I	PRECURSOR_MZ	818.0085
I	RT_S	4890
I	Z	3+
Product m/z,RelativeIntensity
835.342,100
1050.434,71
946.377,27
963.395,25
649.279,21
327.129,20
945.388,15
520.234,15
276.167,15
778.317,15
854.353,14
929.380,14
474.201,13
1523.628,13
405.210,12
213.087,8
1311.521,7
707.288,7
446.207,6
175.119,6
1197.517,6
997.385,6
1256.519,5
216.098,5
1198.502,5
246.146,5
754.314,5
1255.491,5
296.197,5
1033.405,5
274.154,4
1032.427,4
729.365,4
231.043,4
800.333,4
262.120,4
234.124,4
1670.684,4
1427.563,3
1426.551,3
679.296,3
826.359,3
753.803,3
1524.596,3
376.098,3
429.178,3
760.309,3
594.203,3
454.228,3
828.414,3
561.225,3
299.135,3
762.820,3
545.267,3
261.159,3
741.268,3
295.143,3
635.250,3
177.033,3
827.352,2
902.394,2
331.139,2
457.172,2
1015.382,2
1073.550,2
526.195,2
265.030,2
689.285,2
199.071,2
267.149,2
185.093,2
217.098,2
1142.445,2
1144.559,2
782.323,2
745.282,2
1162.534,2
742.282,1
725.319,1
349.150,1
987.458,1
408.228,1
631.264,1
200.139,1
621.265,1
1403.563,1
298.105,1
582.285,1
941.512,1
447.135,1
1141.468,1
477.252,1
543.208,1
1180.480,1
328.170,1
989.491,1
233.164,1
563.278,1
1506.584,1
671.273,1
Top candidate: LC(+305.07)LFFPDNFSQGEEDETR
Probability: 0.80
Neutral mass: 2451.004 Da
Annotated peaks:
y7 835.342
y9 1050.434
y8-NH3 946.377
y8 963.395
y5 649.279
internal PDN 327.129
y8-H2O 945.388
y4 520.234
y2 276.167
y6 778.317
b5 929.380
internal FPDN 474.201
y13 1523.628
y3 405.210
internal PD 213.087
y11 1311.521
y1 175.119
y10 1197.517
internal SQ 216.098
b8 1255.491
y9-NH3 1033.405
y9-H2O 1032.427
internal NF 262.120
internal NF-CO 234.124
y14 1670.684
y12 13C 1427.563
y12 1426.551
y13-NH3^2 753.803
y6-H2O 760.309
internal LF 261.159
internal FF 295.143
b3 635.250
y14-NH3^2 827.352
internal NFS-H2O 331.139
internal PDNFSQ 689.285
internal FF-CO 267.149
internal PD-CO 185.093
b4 782.323
internal NFS 349.150
internal LFF 408.228
y5-H2O 631.264
b7 1141.468
y10-NH3 1180.480
internal LF-CO 233.164
y13-NH3 1506.584

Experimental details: organism=Sordaria macrospora. Mycelium ground in liquid nitrogen, buffer extraction, ethanol precipitation, trypsin or GluC digestion; fractionated peptides on Ultimate 3000 nanoLC with Q Exactive HF, or unfractionated on Orbitrap Fusion Lumos for label-free quantification and PRM; PEAKS searches. Experimental condition: strain: R19027 (wild type); genotype: wild type; genome: PRJNA391581; material: mycelium; time: 7 days; medium: BMM liquid medium; method: trypsin digestion, pH 8. Protein digestion was performed with trypsin.